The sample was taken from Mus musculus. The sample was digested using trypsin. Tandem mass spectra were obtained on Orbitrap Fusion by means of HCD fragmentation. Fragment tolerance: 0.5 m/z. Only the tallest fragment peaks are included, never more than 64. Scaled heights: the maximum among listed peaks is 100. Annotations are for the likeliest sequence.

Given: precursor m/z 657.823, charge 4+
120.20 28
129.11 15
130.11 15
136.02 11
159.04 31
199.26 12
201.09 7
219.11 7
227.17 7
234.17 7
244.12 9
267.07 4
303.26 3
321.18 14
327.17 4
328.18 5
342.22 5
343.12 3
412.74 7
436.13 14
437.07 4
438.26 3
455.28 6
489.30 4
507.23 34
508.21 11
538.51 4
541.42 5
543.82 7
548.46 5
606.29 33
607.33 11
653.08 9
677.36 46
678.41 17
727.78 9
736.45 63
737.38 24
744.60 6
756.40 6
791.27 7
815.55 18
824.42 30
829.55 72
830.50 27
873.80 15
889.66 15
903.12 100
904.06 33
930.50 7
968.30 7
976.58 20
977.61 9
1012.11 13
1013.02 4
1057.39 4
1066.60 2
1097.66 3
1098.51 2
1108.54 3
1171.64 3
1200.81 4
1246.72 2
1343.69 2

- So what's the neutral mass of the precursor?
  Applying (m/z − 1.00728) × 4 yields 2627.263 Da.

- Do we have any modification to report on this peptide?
  No modifications to list.

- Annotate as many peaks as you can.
  y2 +SK: 234.17
y3 +S: 321.18
y4 +D: 436.13
y5 +A: 507.23
y6 +V: 606.29
y7 +A: 677.36
y8 +F: 824.42
y8^2: 412.74
b4: 455.28
b13^2: 736.45
b14^2 +W: 829.55
b15^2 +F: 903.12
b16^2 +F: 976.58
b17^2 +A: 1012.11
y1-H2O: 129.11
y3-H2O: 303.26
y5-H2O: 489.30
b13-H2O^2 or b13-NH3^2: 727.78
imm F: 120.20
imm W: 159.04
y4+i: 437.07
y5+i: 508.21
y6+i: 607.33
y7+i: 678.41

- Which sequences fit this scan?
  KPNDLEAFRIDGDWFFAVADSSK (confidence 99%)

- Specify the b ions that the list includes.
  b4, b13, b14, b15, b16 and b17.

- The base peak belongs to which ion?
  The m/z 903.12 peak is b15^2, meaning the first 15 residues (KPNDLEAFRIDGDWF), charge 2+.

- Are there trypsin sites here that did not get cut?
  n = 1; after R9.